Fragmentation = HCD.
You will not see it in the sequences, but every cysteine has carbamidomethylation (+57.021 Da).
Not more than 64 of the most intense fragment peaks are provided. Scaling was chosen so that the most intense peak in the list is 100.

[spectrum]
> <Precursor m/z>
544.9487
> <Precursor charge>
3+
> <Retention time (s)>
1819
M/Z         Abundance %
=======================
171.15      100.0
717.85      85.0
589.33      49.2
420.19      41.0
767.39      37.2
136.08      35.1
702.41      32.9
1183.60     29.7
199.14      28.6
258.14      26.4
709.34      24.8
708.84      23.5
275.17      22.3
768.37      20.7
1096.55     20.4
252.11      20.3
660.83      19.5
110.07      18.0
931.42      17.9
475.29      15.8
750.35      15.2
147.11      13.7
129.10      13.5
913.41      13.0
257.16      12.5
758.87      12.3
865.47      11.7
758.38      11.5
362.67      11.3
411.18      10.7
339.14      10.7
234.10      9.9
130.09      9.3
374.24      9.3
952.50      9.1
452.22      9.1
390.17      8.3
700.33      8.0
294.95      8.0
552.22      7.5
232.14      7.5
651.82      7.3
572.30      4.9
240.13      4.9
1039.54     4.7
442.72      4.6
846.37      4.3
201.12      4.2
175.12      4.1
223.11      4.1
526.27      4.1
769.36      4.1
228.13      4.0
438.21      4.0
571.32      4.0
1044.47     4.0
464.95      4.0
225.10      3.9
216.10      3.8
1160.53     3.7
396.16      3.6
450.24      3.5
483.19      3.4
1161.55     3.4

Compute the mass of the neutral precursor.
It is 1631.824 Da, since (m/z − 1.00728) × 3 gives that value.

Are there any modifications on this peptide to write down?
Modifications to report: none.

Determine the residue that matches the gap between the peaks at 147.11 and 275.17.
Taking the difference yields 128.06, in agreement with glutamine (Q), residue mass 128.06.

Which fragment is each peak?
147.11 [y1 +K], 275.17 [y2 +Q], 374.24 [y3 +V], 475.29 [y4 +T], 589.33 [y5 +N], 702.41 [y6 +L], 865.47 [y7 +Y], 952.50 [y8 +S], 1039.54 [y9 +S], 1183.60 [y11 +SG], 660.83 [y12²⁺ +H], 717.85 [y14²⁺ +GG], 767.39 [y15²⁺ +V], 199.14 [b2 +VV], 768.37 [b9], 931.42 [b10 +Y], 129.10 [y1-H2O], 130.09 [y1-NH3], 257.16 [y2-H2O], 258.14 [y2-NH3], 571.32 [y5-H2O], 572.30 [y5-NH3], 651.82 [y12-H2O²⁺], 708.84 [y14-H2O²⁺], 709.34 [y14-NH3²⁺], 758.38 [y15-H2O²⁺], 758.87 [y15-NH3²⁺], 750.35 [b9-H2O], 913.41 [b10-H2O], 171.15 [a2], 201.12 [int(TV)], 216.10 [int(NT)], 225.10 [int(HS)], 228.13 [int(LN)], 252.11 [int(GGH)], 339.14 [int(GGHS)], 110.07 [Imm-H], 136.08 [Imm-Y]

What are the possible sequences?
VVGGHSGSSYLNTVQK
How sure: 0.99
Competing matches: none

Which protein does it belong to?
Kelch-like protein 28 (KLHL28, Q9NXS3), residues 530 to 545.